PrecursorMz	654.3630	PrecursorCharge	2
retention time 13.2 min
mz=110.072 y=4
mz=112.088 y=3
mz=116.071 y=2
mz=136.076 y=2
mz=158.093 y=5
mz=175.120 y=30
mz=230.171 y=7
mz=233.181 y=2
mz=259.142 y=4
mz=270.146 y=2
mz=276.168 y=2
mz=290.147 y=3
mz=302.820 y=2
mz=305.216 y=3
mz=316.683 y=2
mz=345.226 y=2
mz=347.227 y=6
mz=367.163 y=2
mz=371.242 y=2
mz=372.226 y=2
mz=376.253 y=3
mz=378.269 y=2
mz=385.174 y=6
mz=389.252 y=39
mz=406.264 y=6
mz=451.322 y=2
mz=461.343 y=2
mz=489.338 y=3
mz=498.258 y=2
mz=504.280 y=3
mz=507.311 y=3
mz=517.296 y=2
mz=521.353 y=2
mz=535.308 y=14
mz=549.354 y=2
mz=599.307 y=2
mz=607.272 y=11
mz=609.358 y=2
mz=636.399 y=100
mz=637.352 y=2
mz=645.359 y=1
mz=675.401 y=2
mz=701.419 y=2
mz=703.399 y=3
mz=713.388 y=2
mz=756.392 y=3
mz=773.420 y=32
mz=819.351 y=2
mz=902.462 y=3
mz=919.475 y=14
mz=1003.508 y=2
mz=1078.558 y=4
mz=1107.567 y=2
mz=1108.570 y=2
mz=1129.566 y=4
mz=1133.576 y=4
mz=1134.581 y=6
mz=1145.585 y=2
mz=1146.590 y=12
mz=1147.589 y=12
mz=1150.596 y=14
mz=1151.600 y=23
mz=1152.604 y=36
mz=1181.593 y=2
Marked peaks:
* 175.120 = y1 +R
* 276.168 = y2 +T
* 389.252 = y3 +L
* 504.280 = y4 +D
* 773.420 = y7 +PAT
* 902.462 = y8 +E
* 406.264 = b1 +[TMTpro]-T
* 535.308 = b2 +E
* 703.399 = b4 +PA
* 919.475 = b6 +TD
* 158.093 = y1-17
* 259.142 = y2-17
* 371.242 = y3-18
* 372.226 = y3-17
* 756.392 = y7-17
* 517.296 = b2-18
* 378.269 = a1
* 507.311 = a2
* 675.401 = a4
* 645.359 = precursor-18(2+)
* 270.146 = internal PAT
* 385.174 = internal PATD
* 498.258 = internal PATDL
* 599.307 = internal PATDLT
* 112.088 = R-17 immonium
* 305.216 = intact tag
Candidates, best first:
1. [TMTpro]-TEPATDLTR: 99%
Matched intensity: 39%; Backbone bonds with an ion: 7 of 8; From protein: Lanosterol synthase (Lss, Q8BLN5); Residues: 16-24; Neutral mass: 1306.711 Da; Stretches of unproven order: P3-A4

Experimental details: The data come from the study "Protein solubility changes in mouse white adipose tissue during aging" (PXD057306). In terms of species, the sample is from Mus musculus. Sample conditions: run type: fraction series; material: white adipose tissue; fraction: basic pH reverse phase fraction 12. The peptides result from digestion with trypsin. Instrument and fragmentation method: Q Exactive HF, HCD.